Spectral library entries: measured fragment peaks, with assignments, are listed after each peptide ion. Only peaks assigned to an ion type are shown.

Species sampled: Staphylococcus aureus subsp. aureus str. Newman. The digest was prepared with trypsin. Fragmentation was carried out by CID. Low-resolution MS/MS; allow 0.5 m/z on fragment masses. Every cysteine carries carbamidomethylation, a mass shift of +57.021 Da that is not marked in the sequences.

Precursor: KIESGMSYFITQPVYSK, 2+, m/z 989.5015
353.24	40	b(3)-H2O
371.23	44	b(3)
397.16	136	y(3)
440.22	61	b(4)-H2O
575.40	120	y(5)-H2O
593.34	999	y(5)
594.40	322	y(5) isotope
618.40	42	a(6)
646.37	156	b(6)
703.35	132	y(6)-H2O
715.37	55	b(7)-H2O
721.38	108	y(6)
722.55	45	y(6) isotope
822.45	621	y(7)
823.51	160	y(7) isotope
878.45	51	b(8)-H2O
896.60	272	b(8)
897.74	116	b(8) isotope
917.60	46	y(8)-H2O
935.61	458	y(8)
936.61	188	y(8) isotope
980.63	99	precursor-H2O 2+
1026.49	55	b(9)-NH3
1043.51	248	b(9)
1044.69	126	b(9) isotope
1065.54	53	y(9)-NH3
1082.62	492	y(9)
1083.60	230	y(9) isotope
1138.62	161	b(10)-H2O
1156.71	611	b(10)
1157.65	222	b(10) isotope
1228.61	41	y(10)-NH3
1239.72	85	b(11)-H2O
1240.88	42	b(11)-H2O isotope
1245.70	431	y(10)
1246.73	129	y(10) isotope
1257.73	233	b(11)
1258.67	126	b(11) isotope
1332.71	557	y(11)
1333.81	333	y(11) isotope
1367.75	188	b(12)-H2O
1368.75	167	b(12)-H2O isotope
1385.68	795	b(12)
1386.70	559	b(12) isotope
1463.87	196	y(12)
1482.82	55	b(13)
1520.90	181	y(13)
1521.80	155	y(13) isotope
1581.86	261	b(14)
1582.93	141	b(14) isotope
1607.81	285	y(14)
1608.84	180	y(14) isotope
1736.91	258	y(15)
1737.88	263	y(15) isotope
1744.96	154	b(15)
1745.83	112	b(15) isotope
1832.85	81	y(16)-NH3
1850.05	43	y(16)
1851.07	51	y(16) isotope
Estimated probability: 99%

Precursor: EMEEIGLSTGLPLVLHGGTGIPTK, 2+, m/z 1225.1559
345.37	22	y(3)
390.20	21	b(3)
501.32	29	b(4)-H2O
614.32	47	b(5)-H2O
632.44	23	b(5)
671.35	101	b(6)-H2O
672.28	24	b(6)-H2O isotope
712.46	36	y(8)-H2O
730.59	136	y(8)
731.47	33	y(8) isotope
784.48	40	b(7)-H2O
802.39	30	b(7)
867.56	201	y(9)
868.58	59	y(9) isotope
889.49	44	b(8)
966.35	103	y(20) 2+
972.53	25	b(9)-H2O
980.70	173	y(10)
981.66	32	y(10) isotope
1029.50	45	b(10)-H2O
1030.32	37	b(10)-H2O isotope
1047.66	84	b(10)
1079.76	64	y(11)
1080.73	33	y(11) isotope
1132.67	22	a(11)
1142.58	65	b(11)-H2O
1160.81	160	b(11) or y(23) 2+
1271.84	51	y(13)-H2O
1289.83	999	y(13)
1290.86	454	y(13) isotope
1402.95	103	y(14)
1403.92	53	y(14) isotope
1459.97	163	y(15)
1460.99	93	y(15) isotope
1469.79	48	b(14)
1561.03	134	y(16)
1561.92	93	y(16) isotope
1631.02	53	y(17)-NH3
1648.06	285	y(17)
1649.05	160	y(17) isotope
1702.06	40	b(16)-H2O
1720.06	68	b(16)
1721.01	63	b(16) isotope
1818.28	213	y(19)
1819.20	93	y(19) isotope
Estimated probability: 99%

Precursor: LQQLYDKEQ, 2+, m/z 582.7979
225.09	56	b(2)-NH3
242.15	199	b(2)
352.19	47	b(3)-H2O
353.21	55	b(3)-NH3
370.22	252	b(3)
404.36	88	y(3)
453.40	111	y(7)-H2O 2+
466.30	35	b(4)-NH3
483.37	162	b(4)
519.31	206	y(4)
520.29	36	y(4) isotope
573.58	999	precursor-H2O 2+
629.42	39	b(5)-NH3
646.37	106	b(5)
682.37	617	y(5)
761.48	90	b(6)
795.45	428	y(6)
889.54	65	b(7)
905.54	66	y(7)-H2O
906.47	292	y(7)-NH3
923.51	689	y(7)
1018.60	338	b(8)
Estimated probability: 99%

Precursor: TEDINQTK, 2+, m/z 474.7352
203.09	126	a(2)
231.10	206	b(2)
248.16	25	y(2)
346.14	92	b(3)
376.29	18	y(3)
431.26	41	a(4)
459.29	51	b(4)
465.65	296	precursor-H2O 2+
490.31	157	y(4)
603.40	115	y(5)
718.42	999	y(6)
Estimated probability: 99%

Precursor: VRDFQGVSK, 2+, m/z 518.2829
216.12	124	y(2)-H2O
234.15	266	y(2)
239.24	86	b(2)-NH3
256.24	67	b(2)
371.20	397	b(3)
390.24	127	y(4)
391.29	25	y(4) isotope
509.45	841	precursor-H2O 2+
646.36	223	b(5)
665.44	166	y(6)
666.48	45	y(6) isotope
686.40	21	b(6)-NH3
703.45	305	b(6)
704.41	119	b(6) isotope
774.49	236	a(7)
780.47	173	y(7)
781.53	79	y(7) isotope
785.40	32	b(7)-NH3
802.49	999	b(7)
803.50	351	b(7) isotope
871.51	101	b(8)-H2O
889.49	318	b(8)
890.51	127	b(8) isotope
Estimated probability: 99%